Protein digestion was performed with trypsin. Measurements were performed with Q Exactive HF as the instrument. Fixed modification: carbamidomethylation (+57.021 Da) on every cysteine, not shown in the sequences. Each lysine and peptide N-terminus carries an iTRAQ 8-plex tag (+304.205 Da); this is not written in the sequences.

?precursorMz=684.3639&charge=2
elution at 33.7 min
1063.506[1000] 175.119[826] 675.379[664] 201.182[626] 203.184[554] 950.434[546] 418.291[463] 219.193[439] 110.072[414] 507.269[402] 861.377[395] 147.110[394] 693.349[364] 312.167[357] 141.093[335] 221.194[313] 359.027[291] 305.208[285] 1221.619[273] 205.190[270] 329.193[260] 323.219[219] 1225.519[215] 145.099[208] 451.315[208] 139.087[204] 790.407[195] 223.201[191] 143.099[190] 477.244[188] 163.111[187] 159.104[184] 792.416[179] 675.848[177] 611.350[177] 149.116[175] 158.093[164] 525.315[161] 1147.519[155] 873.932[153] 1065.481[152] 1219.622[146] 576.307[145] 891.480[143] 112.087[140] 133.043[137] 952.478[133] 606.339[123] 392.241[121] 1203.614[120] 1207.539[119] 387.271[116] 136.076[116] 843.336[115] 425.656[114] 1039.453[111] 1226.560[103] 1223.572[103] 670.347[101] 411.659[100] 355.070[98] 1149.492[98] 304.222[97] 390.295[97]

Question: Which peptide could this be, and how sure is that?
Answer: {"LCDVVTSNR": "secure, 99%"}

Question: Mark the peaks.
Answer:
175.119 y1
477.244 y4
576.307 y5
675.379 y6
790.407 y7
950.434 y8
418.291 b1
693.349 b3
792.416 b4
891.480 b5
158.093 y1-NH3
329.193 y6-H2O^2
390.295 a1
675.848 precursor-NH3^2
112.087 immonium R-NH3
133.043 immonium C(cam)